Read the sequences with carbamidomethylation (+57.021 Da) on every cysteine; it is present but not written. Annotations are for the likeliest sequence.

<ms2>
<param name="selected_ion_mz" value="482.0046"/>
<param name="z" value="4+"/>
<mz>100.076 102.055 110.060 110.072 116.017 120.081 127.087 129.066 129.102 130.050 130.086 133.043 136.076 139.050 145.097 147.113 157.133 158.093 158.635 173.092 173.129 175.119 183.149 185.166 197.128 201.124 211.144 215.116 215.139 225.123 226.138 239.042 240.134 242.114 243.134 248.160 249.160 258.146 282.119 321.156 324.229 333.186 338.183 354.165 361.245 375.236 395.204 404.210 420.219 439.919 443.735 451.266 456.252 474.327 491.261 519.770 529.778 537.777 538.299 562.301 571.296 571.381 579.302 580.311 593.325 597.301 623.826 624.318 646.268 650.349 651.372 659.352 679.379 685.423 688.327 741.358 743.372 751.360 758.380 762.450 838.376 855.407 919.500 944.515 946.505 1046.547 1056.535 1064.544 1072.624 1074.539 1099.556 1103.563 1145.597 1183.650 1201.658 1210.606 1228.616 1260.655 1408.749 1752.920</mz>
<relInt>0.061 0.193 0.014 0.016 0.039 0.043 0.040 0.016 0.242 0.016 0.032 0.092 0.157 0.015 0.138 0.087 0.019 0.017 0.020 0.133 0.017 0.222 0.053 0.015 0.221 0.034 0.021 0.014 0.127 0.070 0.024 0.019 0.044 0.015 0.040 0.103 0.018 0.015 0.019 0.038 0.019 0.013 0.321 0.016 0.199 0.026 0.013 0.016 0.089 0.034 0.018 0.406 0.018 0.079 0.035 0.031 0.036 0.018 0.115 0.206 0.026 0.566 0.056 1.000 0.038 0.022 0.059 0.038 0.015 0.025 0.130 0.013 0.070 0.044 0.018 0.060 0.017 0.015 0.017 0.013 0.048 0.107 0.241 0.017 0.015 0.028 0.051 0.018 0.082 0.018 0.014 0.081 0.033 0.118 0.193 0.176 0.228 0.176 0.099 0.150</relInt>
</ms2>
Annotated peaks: 102.055 imm E, 136.076 imm Y, 145.097 a2, 158.093 y1-NH3, 173.092 b2, 175.119 y1, 226.138 y3++, 242.114 b3-H2O, 321.156 y2-NH3, 338.183 y2, 451.266 y3, 456.252 b9-H2O++, 529.778 b10++, 562.301 y4-H2O, 580.311 y4, 623.826 b12++, 679.379 y5, 688.327 b7, 1145.597 b11, 1228.616 b12-H2O, 1752.920 y15
Proposed sequence: ATSDKANKLESTVEIYR, 99%
Chemical formula: C82H137N23O30
Calculated monoisotopic mass: 1923.9902 Da
Precursor error: -0.5 ppm
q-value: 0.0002
From protein: Protein Hook homolog 1 (HOOK1, Q9UJC3)
Organism: Homo sapiens
Precursor neutral mass: 1923.989 Da
Order taken from the database: A1-T2, S3-N7, K8-E10

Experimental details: The analysed material came from Homo sapiens. Sample conditions: strain: HCT116; material: cells; treatment: DSP crosslinking; extract: immunoprecipitation, on-bead tryptic digest. enzyme=trypsin. MS/MS acquired on Q Exactive Plus. Fragment m/z values are singly charged equivalents where a charge could be assigned, and as recorded otherwise.